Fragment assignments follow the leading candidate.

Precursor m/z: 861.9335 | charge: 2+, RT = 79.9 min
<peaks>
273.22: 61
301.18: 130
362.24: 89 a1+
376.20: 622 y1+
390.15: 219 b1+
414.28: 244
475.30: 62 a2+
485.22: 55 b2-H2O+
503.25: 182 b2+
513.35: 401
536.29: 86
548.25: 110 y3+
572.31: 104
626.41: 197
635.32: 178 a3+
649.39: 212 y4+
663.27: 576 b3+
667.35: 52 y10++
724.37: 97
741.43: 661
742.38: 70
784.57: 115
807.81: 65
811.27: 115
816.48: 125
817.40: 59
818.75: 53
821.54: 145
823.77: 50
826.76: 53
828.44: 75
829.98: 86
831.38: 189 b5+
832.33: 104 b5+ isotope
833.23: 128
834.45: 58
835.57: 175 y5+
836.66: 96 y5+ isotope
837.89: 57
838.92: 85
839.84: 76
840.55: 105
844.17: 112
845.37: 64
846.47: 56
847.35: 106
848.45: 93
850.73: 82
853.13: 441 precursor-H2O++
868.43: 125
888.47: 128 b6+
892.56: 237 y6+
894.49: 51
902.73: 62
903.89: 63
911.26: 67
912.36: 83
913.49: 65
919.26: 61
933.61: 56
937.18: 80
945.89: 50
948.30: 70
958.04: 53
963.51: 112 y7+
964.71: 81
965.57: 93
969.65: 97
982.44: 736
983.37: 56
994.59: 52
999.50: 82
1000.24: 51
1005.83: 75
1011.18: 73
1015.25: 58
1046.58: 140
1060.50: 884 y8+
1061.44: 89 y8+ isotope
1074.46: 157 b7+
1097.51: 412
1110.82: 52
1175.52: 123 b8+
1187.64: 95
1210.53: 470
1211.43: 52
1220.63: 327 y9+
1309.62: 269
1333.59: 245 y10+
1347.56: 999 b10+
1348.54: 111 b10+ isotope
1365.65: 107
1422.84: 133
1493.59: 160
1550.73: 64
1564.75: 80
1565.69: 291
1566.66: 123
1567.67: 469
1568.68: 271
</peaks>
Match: [TMT6plex]-C[Carbamidomethyl]LC[Carbamidomethyl]PAGWTGDK[TMT6plex]
Estimated probability: 0.90
Chemical formula: C69[13C]8H121N17[15N]2O21S2
Error: -6.4 ppm
Share of listed intensity explained: 42%
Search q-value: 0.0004
Protein: Multiple epidermal growth factor-like domains protein 6 (MEGF6, O75095)
Location: 1104-1114
Precursor neutral mass: 1721.852 Da
Order not fixed by the main ion series: G9-D10

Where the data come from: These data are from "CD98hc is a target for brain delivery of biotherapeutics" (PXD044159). The material is from Homo sapiens. Protein digestion was performed with trypsin. The peptide ions were fragmented by CID; the mass spectrometer was Orbitrap Fusion. Low-resolution MS/MS; allow 0.5 m/z on fragment masses.